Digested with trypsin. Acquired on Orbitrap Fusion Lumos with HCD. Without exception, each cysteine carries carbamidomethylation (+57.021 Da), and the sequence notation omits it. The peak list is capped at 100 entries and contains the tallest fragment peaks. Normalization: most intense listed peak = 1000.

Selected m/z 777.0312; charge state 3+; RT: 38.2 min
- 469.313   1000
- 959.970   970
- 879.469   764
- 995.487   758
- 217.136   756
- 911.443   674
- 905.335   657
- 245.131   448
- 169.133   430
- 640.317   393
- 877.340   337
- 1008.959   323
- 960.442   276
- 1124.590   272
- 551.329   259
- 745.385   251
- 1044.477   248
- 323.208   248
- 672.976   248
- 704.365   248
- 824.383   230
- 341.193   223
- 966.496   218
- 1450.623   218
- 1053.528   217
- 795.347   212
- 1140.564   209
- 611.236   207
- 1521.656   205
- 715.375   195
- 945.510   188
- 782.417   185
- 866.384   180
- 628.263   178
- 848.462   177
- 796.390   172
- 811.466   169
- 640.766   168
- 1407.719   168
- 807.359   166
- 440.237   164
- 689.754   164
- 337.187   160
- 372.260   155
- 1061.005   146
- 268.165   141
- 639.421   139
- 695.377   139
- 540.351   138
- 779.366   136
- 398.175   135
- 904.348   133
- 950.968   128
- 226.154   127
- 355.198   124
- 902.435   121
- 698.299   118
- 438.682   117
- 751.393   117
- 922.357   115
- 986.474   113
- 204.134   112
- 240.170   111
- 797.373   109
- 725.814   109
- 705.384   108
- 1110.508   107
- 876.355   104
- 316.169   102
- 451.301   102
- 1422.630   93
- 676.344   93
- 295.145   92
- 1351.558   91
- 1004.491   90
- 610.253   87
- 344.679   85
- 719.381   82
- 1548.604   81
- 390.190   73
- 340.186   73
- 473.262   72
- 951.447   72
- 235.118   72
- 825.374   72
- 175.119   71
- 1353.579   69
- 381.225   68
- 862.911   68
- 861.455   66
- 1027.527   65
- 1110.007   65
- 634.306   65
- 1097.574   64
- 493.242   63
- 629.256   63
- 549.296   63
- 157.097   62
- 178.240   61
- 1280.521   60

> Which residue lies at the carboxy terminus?
Lysine [K].

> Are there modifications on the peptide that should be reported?
The answer is yes: phosphorylation on S6.

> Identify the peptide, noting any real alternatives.
1. QGGRCS[Phospho]PVPGLSSSPSGSPLHGK (99%)

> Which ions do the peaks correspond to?
204.134	y2
268.165	PGL internal
341.193	y3
355.198	PGLS internal
440.237	y9^2
551.329	y5
628.263	b6-H3PO4
695.377	y7
704.365	y15^2
725.814	b14^2
745.385	y16-NH3^2
782.417	y8
797.373	b17-H3PO4^2
824.383	b8-H3PO4
861.455	y9-H2O
879.469	y9
904.348	b8-H2O
905.335	b8-NH3
922.357	b8
966.496	y10
1053.528	y11
1140.564	y12
1407.719	y15
1450.623	b14

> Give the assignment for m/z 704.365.
Peak at m/z 704.365, assigned y15^2: the last 15 residues (PGLSSSPSGSPLHGK), charge 2+.

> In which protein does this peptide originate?
BCAS3 microtubule associated cell migration factor (Bcas3, Q8CCN5), residues 475 to 497.